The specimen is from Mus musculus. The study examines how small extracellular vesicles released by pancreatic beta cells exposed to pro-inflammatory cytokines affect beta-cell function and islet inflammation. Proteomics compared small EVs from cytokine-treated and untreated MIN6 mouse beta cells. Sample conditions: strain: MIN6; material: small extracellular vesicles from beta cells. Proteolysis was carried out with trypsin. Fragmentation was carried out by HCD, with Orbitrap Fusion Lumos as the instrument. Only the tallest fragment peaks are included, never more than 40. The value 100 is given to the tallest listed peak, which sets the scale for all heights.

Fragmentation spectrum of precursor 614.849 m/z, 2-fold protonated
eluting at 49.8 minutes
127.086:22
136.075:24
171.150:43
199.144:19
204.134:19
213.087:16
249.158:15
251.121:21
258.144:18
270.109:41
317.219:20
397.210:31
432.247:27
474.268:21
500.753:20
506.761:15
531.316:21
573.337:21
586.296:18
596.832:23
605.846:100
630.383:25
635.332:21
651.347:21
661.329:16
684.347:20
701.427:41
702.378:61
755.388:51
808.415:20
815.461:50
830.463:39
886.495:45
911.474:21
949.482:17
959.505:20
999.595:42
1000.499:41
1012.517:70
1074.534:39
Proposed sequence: QTLALEVAQQK
Reliability: 99%
Monoisotopic mass: 1227.6823 Da; Intensity explained: 33%; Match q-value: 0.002; From protein: Insulin-2 (Ins2, P01326); Residues: 78-88; Measured neutral mass: 1227.683 Da
Ion assignments: 213.087 [b2-NH3], 258.144 [y2-NH3], 397.210 [b4-NH3], 474.268 [y4], 573.337 [y5], 605.846 [parent-H2O++], 702.378 [y6], 815.461 [y7], 886.495 [y8], 999.595 [y9]